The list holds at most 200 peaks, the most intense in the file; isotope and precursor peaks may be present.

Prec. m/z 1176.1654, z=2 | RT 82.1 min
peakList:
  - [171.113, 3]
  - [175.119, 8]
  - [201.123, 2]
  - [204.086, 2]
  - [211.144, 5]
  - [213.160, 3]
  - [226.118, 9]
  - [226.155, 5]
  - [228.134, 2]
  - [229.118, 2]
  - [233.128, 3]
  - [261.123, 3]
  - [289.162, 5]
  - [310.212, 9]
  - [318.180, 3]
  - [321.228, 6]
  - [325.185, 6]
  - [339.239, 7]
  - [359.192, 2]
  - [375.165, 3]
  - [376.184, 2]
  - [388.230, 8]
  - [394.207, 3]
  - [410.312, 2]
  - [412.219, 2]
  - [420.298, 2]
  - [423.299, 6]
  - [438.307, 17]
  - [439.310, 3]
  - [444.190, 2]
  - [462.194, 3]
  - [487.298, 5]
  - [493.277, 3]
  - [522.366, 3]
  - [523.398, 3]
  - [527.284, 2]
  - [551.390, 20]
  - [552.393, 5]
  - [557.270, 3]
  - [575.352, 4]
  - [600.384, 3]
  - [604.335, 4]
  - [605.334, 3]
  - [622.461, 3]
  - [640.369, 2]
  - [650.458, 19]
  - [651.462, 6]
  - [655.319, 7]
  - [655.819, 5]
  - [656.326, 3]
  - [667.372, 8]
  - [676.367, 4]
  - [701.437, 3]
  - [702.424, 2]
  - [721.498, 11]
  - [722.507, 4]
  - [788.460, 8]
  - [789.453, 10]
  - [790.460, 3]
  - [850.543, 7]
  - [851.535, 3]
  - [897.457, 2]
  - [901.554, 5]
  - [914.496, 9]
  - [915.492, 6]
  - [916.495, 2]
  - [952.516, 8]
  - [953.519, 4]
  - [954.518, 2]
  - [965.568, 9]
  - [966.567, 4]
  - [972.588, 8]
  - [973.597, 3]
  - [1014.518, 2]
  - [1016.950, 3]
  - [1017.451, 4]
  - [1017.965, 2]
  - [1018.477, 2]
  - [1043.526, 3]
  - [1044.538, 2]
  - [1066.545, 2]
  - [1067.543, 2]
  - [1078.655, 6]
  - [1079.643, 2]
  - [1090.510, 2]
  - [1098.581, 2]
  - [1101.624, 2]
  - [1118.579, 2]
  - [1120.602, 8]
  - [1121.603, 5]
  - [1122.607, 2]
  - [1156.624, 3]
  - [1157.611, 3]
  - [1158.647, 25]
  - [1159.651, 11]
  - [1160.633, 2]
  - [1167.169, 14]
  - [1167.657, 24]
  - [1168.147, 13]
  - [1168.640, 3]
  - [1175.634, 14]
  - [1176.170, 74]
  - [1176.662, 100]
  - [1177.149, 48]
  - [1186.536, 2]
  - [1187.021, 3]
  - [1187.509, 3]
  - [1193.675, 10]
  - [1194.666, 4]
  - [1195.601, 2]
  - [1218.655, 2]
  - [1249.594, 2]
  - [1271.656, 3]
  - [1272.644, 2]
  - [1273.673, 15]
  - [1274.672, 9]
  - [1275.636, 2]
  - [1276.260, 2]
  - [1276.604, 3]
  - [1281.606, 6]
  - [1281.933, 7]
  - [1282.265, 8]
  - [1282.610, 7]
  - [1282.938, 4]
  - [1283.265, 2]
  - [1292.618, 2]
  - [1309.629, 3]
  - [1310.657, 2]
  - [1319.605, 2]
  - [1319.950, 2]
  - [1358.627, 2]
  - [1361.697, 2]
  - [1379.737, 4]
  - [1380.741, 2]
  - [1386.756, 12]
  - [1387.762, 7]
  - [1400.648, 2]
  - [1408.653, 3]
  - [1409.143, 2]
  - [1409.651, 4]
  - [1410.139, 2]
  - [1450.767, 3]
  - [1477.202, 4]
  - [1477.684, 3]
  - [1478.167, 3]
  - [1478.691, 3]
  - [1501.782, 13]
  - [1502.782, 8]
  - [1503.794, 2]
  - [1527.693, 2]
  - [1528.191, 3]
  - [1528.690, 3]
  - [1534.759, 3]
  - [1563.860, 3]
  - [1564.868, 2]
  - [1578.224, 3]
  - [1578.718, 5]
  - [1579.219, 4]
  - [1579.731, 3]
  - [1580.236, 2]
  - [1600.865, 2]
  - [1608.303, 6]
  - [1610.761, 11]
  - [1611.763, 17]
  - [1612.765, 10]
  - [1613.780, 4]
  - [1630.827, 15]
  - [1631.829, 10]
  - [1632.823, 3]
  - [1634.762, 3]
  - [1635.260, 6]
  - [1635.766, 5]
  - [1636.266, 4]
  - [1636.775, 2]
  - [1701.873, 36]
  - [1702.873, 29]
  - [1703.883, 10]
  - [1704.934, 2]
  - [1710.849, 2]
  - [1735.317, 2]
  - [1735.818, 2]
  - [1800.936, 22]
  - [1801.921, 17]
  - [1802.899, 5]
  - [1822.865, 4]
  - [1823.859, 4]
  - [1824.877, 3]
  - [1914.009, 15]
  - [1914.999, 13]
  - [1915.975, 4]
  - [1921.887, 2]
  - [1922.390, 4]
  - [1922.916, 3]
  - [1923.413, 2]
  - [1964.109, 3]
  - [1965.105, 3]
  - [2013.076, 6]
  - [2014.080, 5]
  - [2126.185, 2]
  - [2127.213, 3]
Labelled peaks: 175.119 -> y1 +R, 289.162 -> y2 +N, 388.230 -> y3 +V, 487.298 -> y4 +V, 600.384 -> y5 +L, 701.437 -> y6 +T, 788.460 -> y7 +S, 901.554 -> y8 +L, 972.588 -> y9 +A, 1101.624 -> y10 +E, 1158.647 -> y11 +G, 1273.673 -> y12 +D, 1386.756 -> y13 +I, 1501.782 -> y14 +D, 1630.827 -> y15 +E, 1701.873 -> y16 +A, 1800.936 -> y17 +V, 1914.009 -> y18 +I, 2013.076 -> y19 +V, 2126.185 -> y20 +L, 226.155 -> b2 +KP, 339.239 -> b3 +L, 438.307 -> b4 +V, 551.390 -> b5 +I, 650.458 -> b6 +V, 721.498 -> b7 +A, 850.543 -> b8 +E, 965.568 -> b9 +D, 1078.655 -> b10 +I, 1193.675 -> b11 +D, 1379.737 -> b13 +GE, 1450.767 -> b14 +A, 1563.860 -> b15 +L, 1964.109 -> b19, 321.228 -> b3-H2O, 420.298 -> b4-H2O, 410.312 -> a4, 523.398 -> a5, 622.461 -> a6, 1167.169 -> prec-H2O²⁺, 1167.657 -> prec-NH3²⁺, 171.113 -> int. VA, 201.123 -> int. LS, 211.144 -> int. PL, 213.160 -> int. LV, 229.118 -> int. DI, 310.212 -> int. PLV, 423.299 -> int. PLVI, 522.366 -> int. PLVIV, 439.310 -> b4 iso1, 552.393 -> b5 iso1, 651.462 -> b6 iso1, 722.507 -> b7 iso1, 966.567 -> b9 iso1, 973.597 -> y9 iso1, 1159.651 -> y11 iso1, 1274.672 -> y12 iso1, 1380.741 -> b13 iso1, 1387.762 -> y13 iso1, 1502.782 -> y14 iso1, 1503.794 -> y14 iso2, 1564.868 -> b15 iso1, 1631.829 -> y15 iso1, 1632.823 -> y15 iso2, 1702.873 -> y16 iso1, 1703.883 -> y16 iso2, 1914.999 -> y18 iso1, 1965.105 -> b19 iso1, 2014.080 -> y19 iso1
Peptide: KPLVIVAEDIDGEALSTLVVNR (prob. 98%)
Modifications: none
Molecular formula: C104H179N27O34
Mass error: +2.3 ppm
Intensity explained: 44%
Bond coverage: 20 of 21
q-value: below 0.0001
Protein match: Heat shock protein 60 (100114031, A0A7M7G1E7)
Order not fixed by the main ion series: K1-P2

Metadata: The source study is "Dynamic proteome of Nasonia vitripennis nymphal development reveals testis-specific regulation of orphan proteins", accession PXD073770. The sample was prepared from Nasonia vitripennis. Proteolysis was carried out with trypsin. The mass spectrometer used for acquisition was Q Exactive HF.